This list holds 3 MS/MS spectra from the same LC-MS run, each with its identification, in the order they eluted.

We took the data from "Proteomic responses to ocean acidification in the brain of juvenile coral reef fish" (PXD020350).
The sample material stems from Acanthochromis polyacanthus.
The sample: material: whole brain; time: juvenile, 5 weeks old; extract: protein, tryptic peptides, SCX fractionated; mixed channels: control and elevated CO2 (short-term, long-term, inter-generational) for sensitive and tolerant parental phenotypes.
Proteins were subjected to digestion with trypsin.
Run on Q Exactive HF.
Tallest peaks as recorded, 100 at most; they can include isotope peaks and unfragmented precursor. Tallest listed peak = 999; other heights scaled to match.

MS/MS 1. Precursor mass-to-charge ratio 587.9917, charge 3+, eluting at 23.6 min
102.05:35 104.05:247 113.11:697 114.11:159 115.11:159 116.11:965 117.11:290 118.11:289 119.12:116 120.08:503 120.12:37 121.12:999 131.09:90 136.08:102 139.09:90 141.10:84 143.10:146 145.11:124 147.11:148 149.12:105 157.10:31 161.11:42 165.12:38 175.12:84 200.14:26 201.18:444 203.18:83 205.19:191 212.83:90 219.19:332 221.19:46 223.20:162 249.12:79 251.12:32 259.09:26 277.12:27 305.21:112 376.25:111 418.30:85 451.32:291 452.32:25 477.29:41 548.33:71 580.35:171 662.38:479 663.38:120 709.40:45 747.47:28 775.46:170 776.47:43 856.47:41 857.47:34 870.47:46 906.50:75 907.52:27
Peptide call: (+304.21)-ATANIMFEEK(+304.21)
ID confidence: confident
Elemental formula: C64[13C]14H128N18[15N]2O23S | Calculated mass: 1760.9592 Da | Error: -3.4 ppm | Measured neutral mass: 1760.953 Da
Fragment ions: E immonium at 102.05, M immonium at 104.05, reporter ion at 113.11, reporter ion at 114.11, reporter ion at 115.11, reporter ion at 116.11, reporter ion at 117.11, reporter ion at 118.11, reporter ion at 119.12, reporter ion at 120.12, reporter ion at 121.12, intact tag at 305.21, b1 at 376.25, y1 at 451.32, y1 13C at 452.32, b2 at 477.29, b3 at 548.33, y2 at 580.35, b4 at 662.38, b4 13C at 663.38, y3 at 709.40, b5 at 775.46, b5 13C at 776.47, y4 at 856.47, y4 13C at 857.47, b6 at 906.50

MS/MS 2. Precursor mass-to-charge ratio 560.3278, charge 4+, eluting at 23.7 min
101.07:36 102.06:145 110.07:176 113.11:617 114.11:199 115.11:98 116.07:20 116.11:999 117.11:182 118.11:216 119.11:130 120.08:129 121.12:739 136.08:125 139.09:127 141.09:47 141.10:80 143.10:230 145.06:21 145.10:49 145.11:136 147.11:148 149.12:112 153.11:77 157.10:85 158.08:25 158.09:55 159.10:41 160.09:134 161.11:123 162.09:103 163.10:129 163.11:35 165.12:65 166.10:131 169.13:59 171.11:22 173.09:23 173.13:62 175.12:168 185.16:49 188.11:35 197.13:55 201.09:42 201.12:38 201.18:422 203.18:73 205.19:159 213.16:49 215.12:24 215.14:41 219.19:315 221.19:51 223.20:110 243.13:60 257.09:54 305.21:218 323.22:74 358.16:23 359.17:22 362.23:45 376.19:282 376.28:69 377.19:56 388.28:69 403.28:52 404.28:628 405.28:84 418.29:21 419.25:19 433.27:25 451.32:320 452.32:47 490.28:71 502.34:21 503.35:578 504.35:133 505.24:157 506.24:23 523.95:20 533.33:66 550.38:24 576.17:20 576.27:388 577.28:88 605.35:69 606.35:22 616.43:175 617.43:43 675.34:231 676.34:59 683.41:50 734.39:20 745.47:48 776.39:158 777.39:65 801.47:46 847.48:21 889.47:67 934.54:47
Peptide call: (+304.21)-VVLEDGK(+304.21)LTVAEGSGR
ID confidence: confident
Elemental formula: C83[13C]14H168N26[15N]2O31 | Calculated mass: 2237.2841 Da | Error: -0.9 ppm | Measured neutral mass: 2237.282 Da
Fragment ions: E immonium at 102.06, reporter ion at 113.11, reporter ion at 114.11, reporter ion at 115.11, reporter ion at 116.11, reporter ion at 117.11, reporter ion at 118.11, reporter ion at 119.11, reporter ion at 121.12, y1-NH3 at 158.09, y3++ at 160.09, y1 at 175.12, y2-NH3 at 215.12, intact tag at 305.21, LED internal at 358.16, y4 at 376.19, a1 at 376.28, y4 13C at 377.19, b1 at 404.28, b1 13C at 405.28, b2 at 503.35, b2 13C at 504.35, y5 at 505.24, y5 13C at 506.24, y6 at 576.27, y6 13C at 577.28, DGK(+304.21) internal at 605.35, DGK(+304.21) internal 13C at 606.35, b3 at 616.43, b3 13C at 617.43, y7 at 675.34, y7 13C at 676.34, b4 at 745.47, y8 at 776.39, y9 at 889.47

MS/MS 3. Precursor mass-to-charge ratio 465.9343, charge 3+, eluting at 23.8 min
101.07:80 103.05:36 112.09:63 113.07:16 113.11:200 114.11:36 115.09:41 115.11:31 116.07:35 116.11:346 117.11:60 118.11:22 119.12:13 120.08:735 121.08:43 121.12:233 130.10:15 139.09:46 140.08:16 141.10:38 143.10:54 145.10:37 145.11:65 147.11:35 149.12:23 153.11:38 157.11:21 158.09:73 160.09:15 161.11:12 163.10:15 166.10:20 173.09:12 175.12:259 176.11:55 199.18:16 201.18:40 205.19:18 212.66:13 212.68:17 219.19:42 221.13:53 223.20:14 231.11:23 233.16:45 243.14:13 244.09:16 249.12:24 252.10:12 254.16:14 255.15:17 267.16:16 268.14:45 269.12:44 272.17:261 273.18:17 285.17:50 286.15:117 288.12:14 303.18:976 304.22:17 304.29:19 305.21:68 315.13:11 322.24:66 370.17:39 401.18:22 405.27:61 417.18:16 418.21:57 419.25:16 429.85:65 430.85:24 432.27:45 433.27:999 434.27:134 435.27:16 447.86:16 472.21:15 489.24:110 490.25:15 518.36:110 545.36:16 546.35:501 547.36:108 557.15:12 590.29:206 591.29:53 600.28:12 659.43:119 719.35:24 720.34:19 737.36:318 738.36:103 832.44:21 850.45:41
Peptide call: (+304.21)-QLLFTADQR
ID confidence: confident
Elemental formula: C55[13C]7H102N17[15N]O18 | Calculated mass: 1394.7825 Da | Error: -1.0 ppm | Measured neutral mass: 1394.781 Da
Fragment ions: Q immonium at 101.07, R-NH3 immonium at 112.09, reporter ion at 113.11, reporter ion at 114.11, reporter ion at 115.11, reporter ion at 116.11, reporter ion at 117.11, reporter ion at 118.11, reporter ion at 119.12, reporter ion at 121.12, TA-CO internal at 145.10, y1-H2O at 157.11, y1-NH3 at 158.09, TA internal at 173.09, y1 at 175.12, FT-CO internal at 221.13, FT-H2O internal at 231.11, DQ internal at 244.09, FT internal at 249.12, y2-H2O at 285.17, y2-NH3 at 286.15, TAD internal at 288.12, y2 at 303.18, intact tag at 305.21, ADQ internal at 315.13, y3-NH3 at 401.18, a1 at 405.27, y3 at 418.21, b1 at 433.27, b1 13C at 434.27, b1 13C2 at 435.27, y4-NH3 at 472.21, y4 at 489.24, y4 13C at 490.25, a2 at 518.36, b2 at 546.35, b2 13C at 547.36, y5 at 590.29, y5 13C at 591.29, b3 at 659.43, y6-H2O at 719.35, y6-NH3 at 720.34, y6 at 737.36, y6 13C at 738.36, y7-H2O at 832.44, y7 at 850.45